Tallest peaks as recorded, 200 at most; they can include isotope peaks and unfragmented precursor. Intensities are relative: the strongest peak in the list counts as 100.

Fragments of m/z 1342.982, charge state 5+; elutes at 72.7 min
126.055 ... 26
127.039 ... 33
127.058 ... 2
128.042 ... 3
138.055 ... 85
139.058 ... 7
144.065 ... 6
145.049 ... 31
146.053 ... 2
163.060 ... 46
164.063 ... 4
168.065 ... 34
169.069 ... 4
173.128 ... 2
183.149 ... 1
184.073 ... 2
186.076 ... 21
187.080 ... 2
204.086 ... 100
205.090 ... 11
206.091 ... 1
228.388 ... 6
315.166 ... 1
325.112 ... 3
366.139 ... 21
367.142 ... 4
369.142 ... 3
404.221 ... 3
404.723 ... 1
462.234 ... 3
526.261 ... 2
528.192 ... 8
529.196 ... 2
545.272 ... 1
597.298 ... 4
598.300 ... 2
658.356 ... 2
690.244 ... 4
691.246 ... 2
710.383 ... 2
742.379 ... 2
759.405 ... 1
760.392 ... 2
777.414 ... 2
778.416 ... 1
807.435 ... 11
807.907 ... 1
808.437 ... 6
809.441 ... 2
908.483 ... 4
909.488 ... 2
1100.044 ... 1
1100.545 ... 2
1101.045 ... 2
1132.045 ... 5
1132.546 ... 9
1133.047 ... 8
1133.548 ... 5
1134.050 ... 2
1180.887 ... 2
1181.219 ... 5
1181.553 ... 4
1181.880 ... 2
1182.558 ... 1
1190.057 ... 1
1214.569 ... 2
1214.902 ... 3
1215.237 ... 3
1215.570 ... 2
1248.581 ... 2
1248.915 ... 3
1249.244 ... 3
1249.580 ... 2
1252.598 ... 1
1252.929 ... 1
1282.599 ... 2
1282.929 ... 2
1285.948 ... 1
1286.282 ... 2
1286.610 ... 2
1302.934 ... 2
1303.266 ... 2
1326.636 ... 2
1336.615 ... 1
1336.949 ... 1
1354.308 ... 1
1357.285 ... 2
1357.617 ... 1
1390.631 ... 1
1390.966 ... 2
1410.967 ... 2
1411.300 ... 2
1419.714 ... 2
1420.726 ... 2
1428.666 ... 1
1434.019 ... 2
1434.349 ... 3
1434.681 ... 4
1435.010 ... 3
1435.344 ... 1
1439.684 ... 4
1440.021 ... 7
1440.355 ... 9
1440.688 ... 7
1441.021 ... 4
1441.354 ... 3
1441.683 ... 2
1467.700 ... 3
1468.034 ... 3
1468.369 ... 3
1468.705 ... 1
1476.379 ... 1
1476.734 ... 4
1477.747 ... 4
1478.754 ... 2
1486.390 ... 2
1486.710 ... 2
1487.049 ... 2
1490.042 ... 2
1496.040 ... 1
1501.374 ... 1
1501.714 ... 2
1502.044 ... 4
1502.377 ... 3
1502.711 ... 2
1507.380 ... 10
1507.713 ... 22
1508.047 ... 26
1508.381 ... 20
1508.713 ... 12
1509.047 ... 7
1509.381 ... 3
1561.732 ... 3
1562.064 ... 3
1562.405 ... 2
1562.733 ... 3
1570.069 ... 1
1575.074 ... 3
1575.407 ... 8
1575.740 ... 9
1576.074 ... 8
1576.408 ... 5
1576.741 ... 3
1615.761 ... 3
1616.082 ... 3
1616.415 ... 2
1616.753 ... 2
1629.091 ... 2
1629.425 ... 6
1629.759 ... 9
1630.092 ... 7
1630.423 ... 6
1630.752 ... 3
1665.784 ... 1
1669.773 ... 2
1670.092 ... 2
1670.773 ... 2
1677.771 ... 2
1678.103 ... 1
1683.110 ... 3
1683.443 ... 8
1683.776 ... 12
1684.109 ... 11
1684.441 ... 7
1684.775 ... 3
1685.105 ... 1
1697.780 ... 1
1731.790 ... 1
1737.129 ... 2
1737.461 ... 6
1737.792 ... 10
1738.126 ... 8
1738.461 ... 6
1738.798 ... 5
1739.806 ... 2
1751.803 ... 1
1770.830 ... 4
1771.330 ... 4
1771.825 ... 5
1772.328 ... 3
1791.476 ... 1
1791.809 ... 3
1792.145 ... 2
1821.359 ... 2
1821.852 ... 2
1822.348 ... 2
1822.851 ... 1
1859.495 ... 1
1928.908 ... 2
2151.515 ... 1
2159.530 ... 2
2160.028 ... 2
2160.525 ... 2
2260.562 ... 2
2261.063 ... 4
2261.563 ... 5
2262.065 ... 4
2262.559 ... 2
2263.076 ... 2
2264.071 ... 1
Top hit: not identified
Measured neutral mass: 6709.874 Da

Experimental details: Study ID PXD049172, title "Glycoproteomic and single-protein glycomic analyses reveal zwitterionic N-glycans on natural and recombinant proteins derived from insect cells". Species in the dataset: Spodoptera frugiperda and Trichoplusia ni. Sample details: strain: Sf9; material: whole cell lysate; medium: IPL-41 medium without additives; time: 4 days; extract: tryptic glycopeptides, IP-HILIC enriched; fraction: IP-HILIC fraction 35. Digest: trypsin. Instrument for these spectra: Orbitrap Exploris 480.